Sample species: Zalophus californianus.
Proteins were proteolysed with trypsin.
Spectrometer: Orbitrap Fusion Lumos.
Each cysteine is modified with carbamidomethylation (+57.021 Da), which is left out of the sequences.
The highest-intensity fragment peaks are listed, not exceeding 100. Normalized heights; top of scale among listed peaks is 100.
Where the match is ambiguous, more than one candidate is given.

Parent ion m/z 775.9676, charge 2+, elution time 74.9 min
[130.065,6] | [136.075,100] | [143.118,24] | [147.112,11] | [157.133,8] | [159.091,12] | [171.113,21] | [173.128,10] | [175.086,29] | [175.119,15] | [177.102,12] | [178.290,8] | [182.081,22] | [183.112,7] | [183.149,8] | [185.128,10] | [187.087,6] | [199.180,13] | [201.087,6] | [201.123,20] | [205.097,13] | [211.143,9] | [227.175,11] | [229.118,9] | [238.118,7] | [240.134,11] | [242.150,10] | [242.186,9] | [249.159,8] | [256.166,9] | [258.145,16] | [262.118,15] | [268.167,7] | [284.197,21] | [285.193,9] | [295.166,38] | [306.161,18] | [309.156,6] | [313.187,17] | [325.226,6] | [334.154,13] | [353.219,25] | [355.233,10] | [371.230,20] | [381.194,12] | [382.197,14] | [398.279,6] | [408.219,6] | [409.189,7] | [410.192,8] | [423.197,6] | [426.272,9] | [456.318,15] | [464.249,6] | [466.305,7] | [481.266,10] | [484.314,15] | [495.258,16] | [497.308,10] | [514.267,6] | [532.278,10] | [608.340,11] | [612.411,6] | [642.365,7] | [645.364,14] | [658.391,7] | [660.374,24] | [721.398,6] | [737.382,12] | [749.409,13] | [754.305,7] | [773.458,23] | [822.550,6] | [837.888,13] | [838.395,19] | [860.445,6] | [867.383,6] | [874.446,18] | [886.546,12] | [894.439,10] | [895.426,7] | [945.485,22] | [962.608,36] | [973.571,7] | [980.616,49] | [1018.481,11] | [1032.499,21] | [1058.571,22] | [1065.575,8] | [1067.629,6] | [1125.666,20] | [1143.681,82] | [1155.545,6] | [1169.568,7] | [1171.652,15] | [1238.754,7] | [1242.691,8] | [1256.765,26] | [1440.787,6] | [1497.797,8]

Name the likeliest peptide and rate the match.
- GLSLLKPLGTYILY (confident)

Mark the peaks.
- 136.075: immonium Y
- 143.118: a2
- 171.113: b2
- 182.081: y1
- 240.134: b3-H2O
- 258.145: b3
- 268.167: int(PLG)
- 295.166: y2
- 353.219: b4-H2O
- 355.233: b7 2+
- 371.230: b4
- 456.318: a5
- 466.305: b5-H2O
- 484.314: b5
- 532.278: int(PLGTY)
- 612.411: b6
- 645.364: int(PLGTYI)
- 822.550: b8
- 962.608: b10-H2O
- 980.616: b10
- 1125.666: b11-H2O
- 1143.681: b11
- 1238.754: b12-H2O
- 1256.765: b12

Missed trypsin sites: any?
None were missed.

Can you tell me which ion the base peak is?
Peak m/z 136.075 -> immonium Y: the immonium ion of tyrosine.

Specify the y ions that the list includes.
y1 and y2.